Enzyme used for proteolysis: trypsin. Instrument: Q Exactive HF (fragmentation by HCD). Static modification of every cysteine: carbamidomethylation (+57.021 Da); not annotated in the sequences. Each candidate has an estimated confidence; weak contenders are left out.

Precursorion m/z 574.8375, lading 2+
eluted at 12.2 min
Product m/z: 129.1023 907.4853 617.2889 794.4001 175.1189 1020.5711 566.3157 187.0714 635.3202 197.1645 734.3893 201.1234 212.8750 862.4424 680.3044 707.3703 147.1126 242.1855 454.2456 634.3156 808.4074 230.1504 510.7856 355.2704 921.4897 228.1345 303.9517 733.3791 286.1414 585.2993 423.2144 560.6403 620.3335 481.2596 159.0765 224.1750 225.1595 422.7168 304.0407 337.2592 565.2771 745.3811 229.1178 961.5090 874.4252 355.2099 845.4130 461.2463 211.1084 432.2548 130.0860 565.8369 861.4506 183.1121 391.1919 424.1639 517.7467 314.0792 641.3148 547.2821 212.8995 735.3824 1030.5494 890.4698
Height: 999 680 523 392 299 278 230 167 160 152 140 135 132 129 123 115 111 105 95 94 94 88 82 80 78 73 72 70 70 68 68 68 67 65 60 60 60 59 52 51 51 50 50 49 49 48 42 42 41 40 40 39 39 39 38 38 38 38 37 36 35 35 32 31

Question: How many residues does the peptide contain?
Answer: The peptide is 10 residues long.

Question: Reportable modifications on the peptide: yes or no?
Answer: None to report.

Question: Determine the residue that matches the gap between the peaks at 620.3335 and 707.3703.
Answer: The residue mass of serine (S) is 87.0320, which matches the gap of 87.0368.

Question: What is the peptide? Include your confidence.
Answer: KLLSSSETKR
Assignment confidence: high, 99%

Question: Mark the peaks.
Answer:
| m/z | ion |
|---|---|
| 175.1189 | y1 |
| 224.1750 | b2-18 |
| 225.1595 | b2-17 |
| 242.1855 | b2 |
| 337.2592 | b3-18 |
| 355.2704 | b3 |
| 454.2456 | y8^2+ |
| 510.7856 | y9^2+ |
| 565.8369 | precursor-18^2+ |
| 566.3157 | precursor-17^2+ |
| 620.3335 | y5 |
| 707.3703 | y6 |
| 794.4001 | y7 |
| 890.4698 | y8-17 |
| 907.4853 | y8 |
| 1020.5711 | y9 |
Probably mixed in: GEVQVSDKER [z=2] - b2 187.0714, b3 286.1414, y3 432.2548, y4 547.2821, y5 634.3156, y6 733.3791